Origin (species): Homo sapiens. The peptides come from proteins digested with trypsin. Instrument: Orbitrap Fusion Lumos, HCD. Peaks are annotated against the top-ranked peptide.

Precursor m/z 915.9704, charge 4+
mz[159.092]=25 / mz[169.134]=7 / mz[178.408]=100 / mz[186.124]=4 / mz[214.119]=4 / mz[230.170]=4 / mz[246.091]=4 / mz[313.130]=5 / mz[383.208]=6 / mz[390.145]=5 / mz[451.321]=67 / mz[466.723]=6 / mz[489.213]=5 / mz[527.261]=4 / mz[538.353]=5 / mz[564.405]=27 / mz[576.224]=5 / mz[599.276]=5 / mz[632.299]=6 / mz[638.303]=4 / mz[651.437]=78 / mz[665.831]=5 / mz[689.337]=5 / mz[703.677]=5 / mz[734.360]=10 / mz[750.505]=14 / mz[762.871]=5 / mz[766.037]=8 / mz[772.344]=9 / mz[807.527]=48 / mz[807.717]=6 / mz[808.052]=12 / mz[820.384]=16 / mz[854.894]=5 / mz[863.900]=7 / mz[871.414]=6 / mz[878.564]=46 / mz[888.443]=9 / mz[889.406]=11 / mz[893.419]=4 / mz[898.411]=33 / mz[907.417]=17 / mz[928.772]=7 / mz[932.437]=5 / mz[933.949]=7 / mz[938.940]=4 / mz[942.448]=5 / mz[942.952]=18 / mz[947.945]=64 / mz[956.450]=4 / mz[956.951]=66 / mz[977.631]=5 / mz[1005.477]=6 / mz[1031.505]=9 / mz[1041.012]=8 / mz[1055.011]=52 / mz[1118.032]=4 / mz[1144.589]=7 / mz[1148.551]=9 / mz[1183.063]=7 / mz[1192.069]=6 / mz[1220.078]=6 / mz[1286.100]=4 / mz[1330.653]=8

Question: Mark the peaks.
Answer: 451.321 (y1 +K(+304.21)), 564.405 (y2 +L), 651.437 (y3 +S), 750.505 (y4 +V), 807.527 (y5 +G), 878.564 (y6 +A), 977.631 (y7 +V), 689.337 (b3 +(+304.21)-SC(+57.02)H), 932.437 (b5 +GW), 466.723 (b5^2+), 1031.505 (b6 +V), 1144.589 (b7 +L), 1330.653 (b9 +GE), 665.831 (b9^2+), 734.360 (b10^2+ +H), 762.871 (b11^2+ +G), 820.384 (b12^2+ +D), 863.900 (b13^2+ +S), 907.417 (b14^2+ +S), 956.951 (b15^2+ +V), 638.303 (b15^3+), 1005.477 (b16^2+ +P), 1055.011 (b17^2+ +V), 703.677 (b17^3+), 1220.078 (b20^2+ +WSG), 854.894 (b13-H2O^2+), 898.411 (b14-H2O^2+), 947.945 (b15-H2O^2+), 186.124 (int(NV-CO)), 214.119 (int(NV)), 246.091 (int(MN)), 383.208 (int(PVW)), 390.145 (int(SGMN)), 527.261 (int(PVWSG)), 159.092 (imm(W))

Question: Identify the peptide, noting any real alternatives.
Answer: (+304.21)-SC(+57.02)HGWVLGEHGDSSVPVWSGMNVAGVSLK(+304.21) [0.99]

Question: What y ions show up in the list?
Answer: y1, y2, y3, y4, y5, y6 and y7.

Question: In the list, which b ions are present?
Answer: b3, b5, b6, b7, b9, b10, b11, b12, b13, b14, b15, b16, b17 and b20.